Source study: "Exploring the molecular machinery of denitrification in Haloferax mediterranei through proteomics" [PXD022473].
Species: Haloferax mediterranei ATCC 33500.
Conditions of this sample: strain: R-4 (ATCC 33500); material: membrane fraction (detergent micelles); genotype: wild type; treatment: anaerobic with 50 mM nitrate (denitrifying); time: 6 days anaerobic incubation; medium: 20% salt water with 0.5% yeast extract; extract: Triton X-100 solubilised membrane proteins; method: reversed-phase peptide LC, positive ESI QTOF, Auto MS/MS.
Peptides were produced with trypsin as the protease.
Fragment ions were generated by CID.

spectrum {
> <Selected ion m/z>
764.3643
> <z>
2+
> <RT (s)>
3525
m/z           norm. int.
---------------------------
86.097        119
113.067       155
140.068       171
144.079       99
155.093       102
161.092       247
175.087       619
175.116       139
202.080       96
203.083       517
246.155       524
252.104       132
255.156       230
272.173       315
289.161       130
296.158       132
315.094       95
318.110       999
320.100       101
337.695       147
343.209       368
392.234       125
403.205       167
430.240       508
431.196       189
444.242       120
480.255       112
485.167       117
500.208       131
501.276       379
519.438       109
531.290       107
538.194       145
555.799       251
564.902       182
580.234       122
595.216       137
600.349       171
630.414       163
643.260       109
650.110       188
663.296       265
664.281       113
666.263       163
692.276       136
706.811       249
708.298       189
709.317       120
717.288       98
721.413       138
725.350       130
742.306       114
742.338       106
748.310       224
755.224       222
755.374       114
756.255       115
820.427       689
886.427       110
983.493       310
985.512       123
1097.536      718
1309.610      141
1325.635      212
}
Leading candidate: AMDINYGYVASAPR (confidence 99%)
PTMs: none
Chemical formula: C67H102N18O21S
Precursor error: -3.1 ppm
Intensity explained: 49%
From protein: Phosphonate ABC transporter permease (phnD2, I3R6I4)
Species: Haloferax mediterranei
Measured neutral mass: 1526.714 Da
Identified fragments:
318.11  b3
1097.54  y10
820.43  y8
175.09  a2
203.08  b2
430.24  y4
501.28  y5
343.21  y3
272.17  y2
983.49  y9
748.31  b7-NH3
1325.64  y12
431.20  b4
708.30  b6
600.35  y6
175.12  y1
86.10  imm(L/I)
755.37  precursor-H2O++